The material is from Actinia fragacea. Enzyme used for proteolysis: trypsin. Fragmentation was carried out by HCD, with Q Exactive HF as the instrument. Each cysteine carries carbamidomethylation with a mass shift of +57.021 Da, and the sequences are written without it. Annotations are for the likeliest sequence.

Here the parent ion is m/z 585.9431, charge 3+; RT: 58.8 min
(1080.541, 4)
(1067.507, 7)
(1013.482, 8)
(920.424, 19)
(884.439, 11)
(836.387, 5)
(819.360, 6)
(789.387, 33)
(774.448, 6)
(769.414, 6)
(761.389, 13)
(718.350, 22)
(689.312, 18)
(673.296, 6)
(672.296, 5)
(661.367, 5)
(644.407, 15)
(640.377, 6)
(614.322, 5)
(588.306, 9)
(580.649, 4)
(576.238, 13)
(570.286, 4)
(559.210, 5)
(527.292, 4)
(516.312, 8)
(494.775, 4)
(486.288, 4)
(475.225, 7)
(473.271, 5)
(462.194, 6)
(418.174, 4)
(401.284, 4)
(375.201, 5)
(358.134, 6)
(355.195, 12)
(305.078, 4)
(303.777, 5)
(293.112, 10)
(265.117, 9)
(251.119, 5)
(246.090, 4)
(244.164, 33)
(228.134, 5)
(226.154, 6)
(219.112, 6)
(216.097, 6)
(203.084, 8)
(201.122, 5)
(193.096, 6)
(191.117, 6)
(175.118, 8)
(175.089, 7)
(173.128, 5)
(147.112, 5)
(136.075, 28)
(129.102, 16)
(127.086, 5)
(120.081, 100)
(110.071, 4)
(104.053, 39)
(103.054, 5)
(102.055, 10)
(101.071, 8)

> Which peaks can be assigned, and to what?
y1 = 147.112, y2 = 244.164, y4 = 473.271, y6 = 718.350, y7 = 789.387, y8 = 920.424, y9 = 1067.507, b2 = 219.112, b4 = 462.194, b5 = 576.238, b6 = 689.312, b7 = 836.387, y1-H2O = 129.102, y2-H2O = 226.154, y3-NH3 = 355.195, y4-H2O 2+ = 228.134, y5-NH3 = 570.286, b5-NH3 = 559.210, b6-NH3 = 672.296, b7-NH3 = 819.360, a2 = 191.117, int MA-CO = 175.089, int MA = 203.084, int NT = 216.097, int MN = 246.090, int DQN = 358.134, int NLF = 375.201, int AMNT = 418.174, immonium Q = 101.071, immonium M = 104.053, immonium F = 120.081

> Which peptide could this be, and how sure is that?
* FADQNLFMAMNTQPK [0.99]